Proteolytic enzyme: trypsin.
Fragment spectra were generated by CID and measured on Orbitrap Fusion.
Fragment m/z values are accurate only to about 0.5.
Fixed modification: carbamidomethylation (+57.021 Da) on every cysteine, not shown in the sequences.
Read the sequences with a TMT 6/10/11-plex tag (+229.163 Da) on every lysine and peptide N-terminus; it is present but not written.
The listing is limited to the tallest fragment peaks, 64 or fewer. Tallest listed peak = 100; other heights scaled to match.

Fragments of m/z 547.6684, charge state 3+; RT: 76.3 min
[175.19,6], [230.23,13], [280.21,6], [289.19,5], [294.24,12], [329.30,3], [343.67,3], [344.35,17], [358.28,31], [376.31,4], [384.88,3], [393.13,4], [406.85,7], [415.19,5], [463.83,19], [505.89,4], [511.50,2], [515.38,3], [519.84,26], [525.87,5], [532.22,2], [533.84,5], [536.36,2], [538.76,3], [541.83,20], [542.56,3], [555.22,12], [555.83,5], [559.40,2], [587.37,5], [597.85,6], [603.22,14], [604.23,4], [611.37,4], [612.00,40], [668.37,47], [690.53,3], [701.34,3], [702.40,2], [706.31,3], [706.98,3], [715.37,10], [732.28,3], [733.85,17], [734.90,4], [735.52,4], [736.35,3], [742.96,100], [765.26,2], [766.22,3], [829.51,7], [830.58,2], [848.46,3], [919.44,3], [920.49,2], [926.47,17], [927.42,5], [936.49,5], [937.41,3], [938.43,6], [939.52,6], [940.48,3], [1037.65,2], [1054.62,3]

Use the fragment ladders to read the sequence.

The precursor's neutral mass is 1639.983 Da, given m/z 547.6684 and charge 3+.

Start at 19.018 (water plus a proton) and follow the y series from the C-terminus:
y1 175.19: +156.17 = R
y? 532.22: +357.03 = maybe K(+229.16)
y? 603.22: +71.00 = A
y? 732.28: +129.06 = E
y? 829.51: +97.23 = P
y? 926.47: +96.96 = P
y? 1054.62: +128.15 = Q
Mass difference, last y ion to MH+: 586.37 = K(+229.16) with the terminal +229.16

The b ladder begins at 1.007 (a proton) and is read from the N-terminus:
b1 587.37: +586.36 = K(+229.16) with the terminal +229.16
b2 715.37: +128.00 = Q

These steps get as far as KQPPEA(357.03 Da)R, leaving the gaps open.

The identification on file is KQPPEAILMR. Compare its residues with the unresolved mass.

357.03 Da is ILM, whose residues add up to 357.209.
The peptide's calculated mass is 1639.985 Da.

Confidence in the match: confident, 99%
Annotation: 668.37 (b8++), 612.00 (b7++), 358.28 (b2++), 519.84 (b5++), 541.83 (parent-H2O+++), 463.83 (y8++), 926.47 (y8), 733.85 (b9++), 603.22 (y5), 294.24 (b1++), 555.22 (b6++), 715.37 (b2), 829.51 (y7), 175.19 (y1), 927.42 (y8 isotope), 587.37 (b1), 415.19 (y7++), 604.23 (y5 isotope), 1054.62 (y9), 732.28 (y6), 532.22 (y4), 830.58 (y7 isotope), 559.40 (a1)